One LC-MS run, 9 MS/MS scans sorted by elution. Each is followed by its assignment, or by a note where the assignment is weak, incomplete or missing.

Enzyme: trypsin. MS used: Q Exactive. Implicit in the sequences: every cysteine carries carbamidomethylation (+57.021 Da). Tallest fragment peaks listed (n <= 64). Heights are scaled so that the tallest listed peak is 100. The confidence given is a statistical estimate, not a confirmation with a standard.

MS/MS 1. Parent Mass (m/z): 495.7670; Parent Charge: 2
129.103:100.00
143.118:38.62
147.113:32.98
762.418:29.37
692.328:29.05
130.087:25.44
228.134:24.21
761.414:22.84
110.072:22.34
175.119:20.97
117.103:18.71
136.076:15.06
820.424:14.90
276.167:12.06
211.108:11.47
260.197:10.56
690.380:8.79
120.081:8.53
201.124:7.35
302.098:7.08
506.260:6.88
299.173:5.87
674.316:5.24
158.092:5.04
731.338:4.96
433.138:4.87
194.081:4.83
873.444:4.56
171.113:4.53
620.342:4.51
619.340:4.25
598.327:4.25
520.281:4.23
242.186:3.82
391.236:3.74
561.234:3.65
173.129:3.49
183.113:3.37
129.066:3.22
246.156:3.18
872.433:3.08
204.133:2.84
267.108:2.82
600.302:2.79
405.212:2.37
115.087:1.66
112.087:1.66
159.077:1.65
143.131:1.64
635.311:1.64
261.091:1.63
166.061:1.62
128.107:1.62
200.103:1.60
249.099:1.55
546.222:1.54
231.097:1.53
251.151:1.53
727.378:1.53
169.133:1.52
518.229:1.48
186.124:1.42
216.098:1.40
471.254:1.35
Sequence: GLKGDEMLK
Probability: 0.99
Runners-up: none in contention
PTMs: none | Bond coverage: 7 of 8 | Residues the ladder does not order: G1-L2
Fragment annotation:
129.103: y1-H2O
130.087: y1-NH3
143.118: a2
147.113: y1
171.113: b2
242.186: y2-H2O
260.197: y2
302.098: GDE internal
391.236: y3
433.138: GDEM internal
471.254: b5
520.281: y4
600.302: b6
635.311: y5
674.316: y6-H2O
692.328: y6
731.338: b7
820.424: y7

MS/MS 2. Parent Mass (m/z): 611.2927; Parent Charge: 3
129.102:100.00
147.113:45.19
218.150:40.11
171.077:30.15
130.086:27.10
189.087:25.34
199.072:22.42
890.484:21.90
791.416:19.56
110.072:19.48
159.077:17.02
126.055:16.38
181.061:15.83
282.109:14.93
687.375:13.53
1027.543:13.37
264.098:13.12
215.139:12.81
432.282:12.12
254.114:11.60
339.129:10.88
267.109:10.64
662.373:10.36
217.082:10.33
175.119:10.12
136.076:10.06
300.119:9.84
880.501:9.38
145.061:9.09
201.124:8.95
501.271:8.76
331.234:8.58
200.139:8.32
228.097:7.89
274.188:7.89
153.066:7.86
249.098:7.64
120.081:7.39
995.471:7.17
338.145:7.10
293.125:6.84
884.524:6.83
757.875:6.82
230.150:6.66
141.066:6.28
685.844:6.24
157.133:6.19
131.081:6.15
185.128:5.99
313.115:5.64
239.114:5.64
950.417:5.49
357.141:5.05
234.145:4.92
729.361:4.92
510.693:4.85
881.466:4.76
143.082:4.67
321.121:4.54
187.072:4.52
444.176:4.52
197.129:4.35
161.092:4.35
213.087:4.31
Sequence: ESTGSGANTHVETETLAK
Probability: 0.99
Runners-up: none in contention
PTMs: none | Bond coverage: 12 of 17 | Residues the ladder does not order: E1-S2, G6-T9, T13-E14
Fragment annotation:
110.072: immonium H
129.102: y1-H2O
130.086: y1-NH3
131.081: TG-CO internal
141.066: TG-H2O internal
145.061: GS internal
147.113: y1
157.133: LA-CO internal
159.077: TG internal
185.128: LA internal
189.087: a2
197.129: TL-H2O internal
199.072: b2-H2O
200.139: y2-H2O
201.124: y2-NH3
215.139: TL internal
217.082: b2
218.150: y2
239.114: TH internal
300.119: b3-H2O
331.234: y3
357.141: b4-H2O
432.282: y4
444.176: b5-H2O
662.373: y6
685.844: y13^2+
729.361: y14^2+
757.875: y15^2+
791.416: y7
890.484: y8
1027.543: y9

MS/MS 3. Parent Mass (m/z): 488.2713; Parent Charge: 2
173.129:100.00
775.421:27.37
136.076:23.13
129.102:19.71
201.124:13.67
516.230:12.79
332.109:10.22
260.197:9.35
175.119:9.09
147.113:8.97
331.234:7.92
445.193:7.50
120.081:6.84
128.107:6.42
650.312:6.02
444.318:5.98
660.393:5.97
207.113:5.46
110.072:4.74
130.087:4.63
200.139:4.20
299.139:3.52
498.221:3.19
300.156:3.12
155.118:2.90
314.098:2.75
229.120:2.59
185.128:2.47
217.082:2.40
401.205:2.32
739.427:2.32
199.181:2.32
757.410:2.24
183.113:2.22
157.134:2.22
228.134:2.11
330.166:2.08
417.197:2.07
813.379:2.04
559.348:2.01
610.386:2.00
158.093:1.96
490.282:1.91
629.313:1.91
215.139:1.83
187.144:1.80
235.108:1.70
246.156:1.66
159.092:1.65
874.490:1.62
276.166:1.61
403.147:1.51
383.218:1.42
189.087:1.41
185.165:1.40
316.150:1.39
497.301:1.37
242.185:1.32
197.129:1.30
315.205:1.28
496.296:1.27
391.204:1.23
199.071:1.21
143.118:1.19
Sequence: TVDTDLALK
Probability: 0.99
Runners-up: none in contention
PTMs: none | Bond coverage: 8 of 8 | Residues the ladder does not order: none
Fragment annotation:
129.102: y1-H2O
130.087: y1-NH3
147.113: y1
157.134: LA-CO internal
173.129: a2
183.113: b2-H2O
185.128: LA internal
189.087: DT-CO internal
199.071: DT-H2O internal
201.124: b2
217.082: DT internal
229.120: DL internal
242.185: y2-H2O
260.197: y2
300.156: DLA internal
314.098: DTD-H2O internal
316.150: b3
330.166: TDL internal
331.234: y3
332.109: DTD internal
401.205: TDLA internal
417.197: b4
444.318: y4
445.193: DTDL internal
559.348: y5
660.393: y6
757.410: y7-H2O
775.421: y7
874.490: y8

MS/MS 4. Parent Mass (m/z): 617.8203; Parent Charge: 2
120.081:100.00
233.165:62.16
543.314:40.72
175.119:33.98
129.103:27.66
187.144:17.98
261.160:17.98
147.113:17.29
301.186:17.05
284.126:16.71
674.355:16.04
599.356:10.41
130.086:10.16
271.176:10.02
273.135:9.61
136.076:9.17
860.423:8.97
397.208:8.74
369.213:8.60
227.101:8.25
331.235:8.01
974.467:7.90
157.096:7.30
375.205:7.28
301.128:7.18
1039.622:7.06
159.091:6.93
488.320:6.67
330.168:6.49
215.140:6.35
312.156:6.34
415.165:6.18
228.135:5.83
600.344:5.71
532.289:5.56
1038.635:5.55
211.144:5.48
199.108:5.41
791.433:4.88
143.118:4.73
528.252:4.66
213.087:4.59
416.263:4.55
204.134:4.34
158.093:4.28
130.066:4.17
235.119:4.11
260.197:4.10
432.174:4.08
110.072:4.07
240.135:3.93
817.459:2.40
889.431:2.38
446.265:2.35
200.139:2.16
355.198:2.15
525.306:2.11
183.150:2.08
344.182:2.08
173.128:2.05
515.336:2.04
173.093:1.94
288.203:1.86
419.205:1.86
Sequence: FLNWMPDALK
Probability: 0.50
Runners-up: FLNWMPDAIK [0.50]
The I/L forms fit the peaks equally well.
Fragment annotation (best match):
120.081: immonium F
129.103: y1-H2O
130.086: y1-NH3
147.113: y1
159.091: immonium W
200.139: LN-CO internal
213.087: PD internal
228.135: LN internal
233.165: a2
260.197: y2
261.160: b2
273.135: NW-CO internal
284.126: PDA internal
301.128: NW internal
331.235: y3
375.205: b3
397.208: PDAL internal
415.165: MPDA internal
432.174: NWM internal
446.265: y4
525.306: y5-H2O
543.314: y5
674.355: y6
974.467: y8

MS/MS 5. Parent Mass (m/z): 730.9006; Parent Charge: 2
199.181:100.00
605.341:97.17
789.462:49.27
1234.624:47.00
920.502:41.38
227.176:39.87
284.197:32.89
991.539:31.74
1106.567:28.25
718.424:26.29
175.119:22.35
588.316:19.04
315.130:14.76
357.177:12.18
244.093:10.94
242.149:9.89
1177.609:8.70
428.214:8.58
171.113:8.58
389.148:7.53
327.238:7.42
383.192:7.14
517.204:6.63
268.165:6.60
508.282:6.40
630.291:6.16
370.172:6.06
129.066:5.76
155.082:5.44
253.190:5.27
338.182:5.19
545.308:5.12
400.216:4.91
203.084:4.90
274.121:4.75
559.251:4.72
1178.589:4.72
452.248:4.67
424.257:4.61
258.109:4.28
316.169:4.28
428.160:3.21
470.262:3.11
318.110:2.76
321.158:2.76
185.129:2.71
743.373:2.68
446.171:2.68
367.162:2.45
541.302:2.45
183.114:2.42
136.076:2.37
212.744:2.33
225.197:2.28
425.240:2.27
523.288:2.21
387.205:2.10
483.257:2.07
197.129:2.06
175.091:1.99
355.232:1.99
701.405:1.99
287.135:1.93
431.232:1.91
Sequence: LLGADAMAIPGLYR
Probability: 0.99
Runners-up: none in contention
PTMs: none | Bond coverage: 10 of 13 | Residues the ladder does not order: P10-L12
Fragment annotation:
129.066: GA internal
136.076: immonium Y
155.082: PG internal
171.113: LG internal
175.091: AM-CO internal
175.119: y1
185.129: AI internal
199.181: a2
203.084: AM internal
227.176: b2
242.149: LGA internal
244.093: GAD internal
258.109: ADA internal
268.165: IPG internal
274.121: AMA internal
284.197: b3
315.130: GADA internal
316.169: MAI internal
318.110: DAM internal
321.158: y2-NH3
327.238: a4
338.182: y2
355.232: b4
357.177: LGAD internal
387.205: AMAI internal
389.148: ADAM internal
431.232: PGLY internal
452.248: b5-H2O
470.262: b5
523.288: b6-H2O
541.302: b6
588.316: y5-NH3
605.341: y5
701.405: y6-NH3
718.424: y6
743.373: b8
789.462: y7
920.502: y8
991.539: y9
1106.567: y10
1177.609: y11
1234.624: y12

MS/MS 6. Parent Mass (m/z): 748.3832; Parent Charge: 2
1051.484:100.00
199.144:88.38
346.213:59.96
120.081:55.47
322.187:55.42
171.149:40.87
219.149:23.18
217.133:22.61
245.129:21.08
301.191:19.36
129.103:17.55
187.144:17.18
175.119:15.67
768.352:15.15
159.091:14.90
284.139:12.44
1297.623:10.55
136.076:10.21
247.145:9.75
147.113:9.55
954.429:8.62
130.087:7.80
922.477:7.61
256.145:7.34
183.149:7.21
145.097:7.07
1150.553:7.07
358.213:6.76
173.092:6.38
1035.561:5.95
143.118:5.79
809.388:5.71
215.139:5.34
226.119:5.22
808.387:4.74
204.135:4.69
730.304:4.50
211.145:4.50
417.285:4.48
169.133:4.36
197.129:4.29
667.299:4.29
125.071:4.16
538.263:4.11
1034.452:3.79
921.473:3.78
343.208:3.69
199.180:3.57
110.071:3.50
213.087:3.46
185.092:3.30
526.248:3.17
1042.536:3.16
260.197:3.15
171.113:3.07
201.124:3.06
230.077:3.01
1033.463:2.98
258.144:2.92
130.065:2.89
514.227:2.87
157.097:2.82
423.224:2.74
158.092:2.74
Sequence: VVFVPWTETDFR
Probability: 0.99
Runners-up: none in contention
PTMs: none | Bond coverage: 9 of 11 | Residues the ladder does not order: T9-D10
Fragment annotation:
120.081: immonium F
158.092: y1-NH3
159.091: immonium W
169.133: VP-CO internal
171.149: a2
175.119: y1
197.129: VP internal
199.144: b2
219.149: VF-CO internal
247.145: VF internal
256.145: PW-CO internal
284.139: PW internal
322.187: y2
346.213: b3
514.227: PWTE internal
526.248: y8^2+
538.263: y4
667.299: y5
730.304: PWTETD internal
768.352: y6
954.429: y7
1034.452: y8-NH3
1051.484: y8
1150.553: y9
1297.623: y10

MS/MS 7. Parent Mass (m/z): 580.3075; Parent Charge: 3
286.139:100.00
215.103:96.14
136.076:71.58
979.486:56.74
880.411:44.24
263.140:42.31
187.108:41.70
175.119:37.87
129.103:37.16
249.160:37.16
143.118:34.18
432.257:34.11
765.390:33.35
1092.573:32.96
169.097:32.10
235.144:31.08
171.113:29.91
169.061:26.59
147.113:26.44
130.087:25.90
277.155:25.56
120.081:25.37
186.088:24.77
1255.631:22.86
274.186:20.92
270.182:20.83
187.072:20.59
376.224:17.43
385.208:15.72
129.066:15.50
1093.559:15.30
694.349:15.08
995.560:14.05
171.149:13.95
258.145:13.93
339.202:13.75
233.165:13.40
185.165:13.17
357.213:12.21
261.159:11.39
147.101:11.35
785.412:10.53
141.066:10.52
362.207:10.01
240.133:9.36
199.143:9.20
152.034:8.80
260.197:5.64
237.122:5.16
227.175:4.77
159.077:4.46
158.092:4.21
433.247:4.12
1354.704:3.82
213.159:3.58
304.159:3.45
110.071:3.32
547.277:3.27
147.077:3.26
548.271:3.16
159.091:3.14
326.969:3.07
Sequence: VDAVVYLVDAFDKER
Probability: 0.99
Runners-up: none in contention
PTMs: none | Bond coverage: 13 of 14 | Residues the ladder does not order: V1-D2
Fragment annotation:
120.081: immonium F
136.076: immonium Y
143.118: AV-CO internal
158.092: y1-NH3
159.077: DA-CO internal
171.113: AV internal
171.149: VV-CO internal
175.119: y1
185.165: LV-CO internal
187.072: DA internal
187.108: a2
199.143: VV internal
213.159: LV internal
215.103: b2
235.144: VY-CO internal
249.160: YL-CO internal
258.145: a3
263.140: VY internal
270.182: AVV internal
277.155: YL internal
286.139: b3
304.159: y2
357.213: a4
362.207: VVY internal
376.224: VYL internal
385.208: b4
432.257: y3
433.247: AVVY internal
547.277: y4
694.349: y5
765.390: y6
880.411: y7
979.486: y8
1092.573: y9
1255.631: y10
1354.704: y11

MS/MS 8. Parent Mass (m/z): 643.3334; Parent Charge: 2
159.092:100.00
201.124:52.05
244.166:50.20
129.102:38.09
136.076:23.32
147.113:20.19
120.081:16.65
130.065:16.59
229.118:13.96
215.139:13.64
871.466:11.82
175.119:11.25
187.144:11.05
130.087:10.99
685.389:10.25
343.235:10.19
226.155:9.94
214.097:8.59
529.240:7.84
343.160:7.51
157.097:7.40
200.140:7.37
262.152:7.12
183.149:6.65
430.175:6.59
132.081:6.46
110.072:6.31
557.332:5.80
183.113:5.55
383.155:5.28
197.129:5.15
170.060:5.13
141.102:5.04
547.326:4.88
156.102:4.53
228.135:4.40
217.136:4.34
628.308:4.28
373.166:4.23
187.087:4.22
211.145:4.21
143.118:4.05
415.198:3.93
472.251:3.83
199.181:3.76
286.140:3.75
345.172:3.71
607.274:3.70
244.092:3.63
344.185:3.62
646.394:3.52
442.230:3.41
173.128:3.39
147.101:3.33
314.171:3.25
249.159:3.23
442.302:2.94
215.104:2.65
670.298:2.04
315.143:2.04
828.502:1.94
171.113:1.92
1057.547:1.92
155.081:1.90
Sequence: DIWWQDVVPK
Probability: 0.99
Runners-up: none in contention
PTMs: none | Bond coverage: 8 of 9 | Residues the ladder does not order: D1-I2
Fragment annotation:
129.102: y1-H2O
130.087: y1-NH3
147.113: y1
159.092: immonium W
197.129: VP internal
201.124: a2
215.104: DV internal
226.155: y2-H2O
229.118: b2
244.092: QD internal
244.166: y2
314.171: DVV internal
315.143: WQ internal
343.160: QDV internal
343.235: y3
345.172: WW-CO internal
373.166: WW internal
415.198: b3
430.175: WQD internal
442.230: QDVV internal
442.302: y4
529.240: WQDV internal
557.332: y5
685.389: y6
871.466: y7
1057.547: y8

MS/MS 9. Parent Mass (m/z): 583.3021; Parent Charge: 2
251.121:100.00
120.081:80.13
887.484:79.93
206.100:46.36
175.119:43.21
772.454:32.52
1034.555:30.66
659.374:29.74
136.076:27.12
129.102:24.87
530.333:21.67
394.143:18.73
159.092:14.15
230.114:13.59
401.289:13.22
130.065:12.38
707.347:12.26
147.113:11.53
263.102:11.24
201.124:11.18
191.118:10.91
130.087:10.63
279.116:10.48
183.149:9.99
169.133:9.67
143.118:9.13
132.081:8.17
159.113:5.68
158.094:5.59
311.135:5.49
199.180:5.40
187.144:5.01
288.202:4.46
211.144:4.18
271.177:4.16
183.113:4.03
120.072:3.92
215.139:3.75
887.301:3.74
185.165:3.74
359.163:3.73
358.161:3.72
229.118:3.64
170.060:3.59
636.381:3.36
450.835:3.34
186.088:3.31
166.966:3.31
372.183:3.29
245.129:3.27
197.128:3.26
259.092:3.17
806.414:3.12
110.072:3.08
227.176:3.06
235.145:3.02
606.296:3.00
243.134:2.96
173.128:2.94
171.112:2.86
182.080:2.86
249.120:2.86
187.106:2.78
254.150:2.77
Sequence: MFDLEELLR
Probability: 0.99
Runners-up: none in contention
PTMs: none | Bond coverage: 8 of 8 | Residues the ladder does not order: none
Fragment annotation:
120.081: immonium F
158.094: y1-NH3
175.119: y1
199.180: LL-CO internal
201.124: DL-CO internal
215.139: LE-CO internal
227.176: LL internal
229.118: DL internal
243.134: LE internal
251.121: a2
259.092: EE internal
263.102: FD internal
271.177: y2-NH3
279.116: b2
288.202: y2
358.161: DLE internal
394.143: b3
401.289: y3
530.333: y4
659.374: y5
772.454: y6
887.484: y7
1034.555: y8